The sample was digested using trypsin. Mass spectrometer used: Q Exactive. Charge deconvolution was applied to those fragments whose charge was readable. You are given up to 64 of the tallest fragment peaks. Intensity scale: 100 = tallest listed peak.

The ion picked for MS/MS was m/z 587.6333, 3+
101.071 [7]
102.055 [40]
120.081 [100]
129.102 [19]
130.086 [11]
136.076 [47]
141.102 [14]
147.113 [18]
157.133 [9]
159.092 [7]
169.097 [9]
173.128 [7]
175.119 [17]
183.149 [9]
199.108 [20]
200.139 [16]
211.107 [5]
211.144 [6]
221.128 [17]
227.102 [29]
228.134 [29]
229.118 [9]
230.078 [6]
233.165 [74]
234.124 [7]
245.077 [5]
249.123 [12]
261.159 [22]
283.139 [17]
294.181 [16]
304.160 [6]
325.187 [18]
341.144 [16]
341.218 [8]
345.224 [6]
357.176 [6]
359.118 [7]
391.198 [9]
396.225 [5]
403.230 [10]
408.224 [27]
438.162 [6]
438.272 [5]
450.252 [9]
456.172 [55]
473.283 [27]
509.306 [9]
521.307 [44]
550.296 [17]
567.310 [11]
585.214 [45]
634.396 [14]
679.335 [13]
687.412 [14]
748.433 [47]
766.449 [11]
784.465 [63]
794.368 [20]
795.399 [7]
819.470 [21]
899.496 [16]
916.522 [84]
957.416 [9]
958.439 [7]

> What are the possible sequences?
1. LFPENDEPANILNFK [99%]

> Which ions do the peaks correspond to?
102.06 immonium E | 120.08 immonium F | 129.10 y1-H2O | 130.09 y1-NH3 | 141.10 int PA-CO | 147.11 y1 | 169.10 int PA | 199.11 int PE-CO | 200.14 int NI-CO | 227.10 int PE | 228.13 int NI | 230.08 int ND | 233.17 a2 | 245.08 int DE | 261.16 b2 | 283.14 int PAN | 294.18 y2 | 341.14 int PEN | 341.22 int NIL | 359.12 int END | 391.20 y3-NH3 | 396.23 int PANI | 408.22 y3 | 450.25 y8-NH3 2+ | 456.17 int PEND | 509.31 int PANIL | 521.31 y4 | 585.21 int PENDE | 634.40 y5 | 748.43 y6 | 819.47 y7 | 899.50 y8-NH3 | 916.52 y8

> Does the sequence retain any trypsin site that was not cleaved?
No site was missed.

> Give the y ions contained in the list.
y1, y2, y3, y4, y5, y6, y7 and y8.